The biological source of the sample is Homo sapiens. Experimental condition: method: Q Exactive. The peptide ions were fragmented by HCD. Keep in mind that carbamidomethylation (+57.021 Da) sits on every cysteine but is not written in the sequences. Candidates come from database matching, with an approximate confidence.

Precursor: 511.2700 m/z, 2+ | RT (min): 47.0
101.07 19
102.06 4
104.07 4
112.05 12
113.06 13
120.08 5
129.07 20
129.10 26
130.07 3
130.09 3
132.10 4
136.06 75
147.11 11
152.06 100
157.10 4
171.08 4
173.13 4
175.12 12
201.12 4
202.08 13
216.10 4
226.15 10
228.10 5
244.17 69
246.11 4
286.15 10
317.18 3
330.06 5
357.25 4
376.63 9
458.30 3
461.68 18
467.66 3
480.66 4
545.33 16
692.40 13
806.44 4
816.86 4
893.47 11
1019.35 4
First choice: GASNFSTLPK
How sure: 0.99
PTMs: none; Chemical formula: C45H72N12O15; Explained intensity: 40%; Bond coverage: 8 of 9; Species: Homo sapiens; Neutral mass: 1020.525 Da
Assignments: 101.07 [a2] | 120.08 [immonium F] | 129.07 [b2] | 129.10 [y1-H2O] | 130.09 [y1-NH3] | 147.11 [y1] | 216.10 [b3] | 226.15 [y2-H2O] | 244.17 [y2] | 357.25 [y3] | 458.30 [y4] | 545.33 [y5] | 692.40 [y6] | 806.44 [y7] | 893.47 [y8]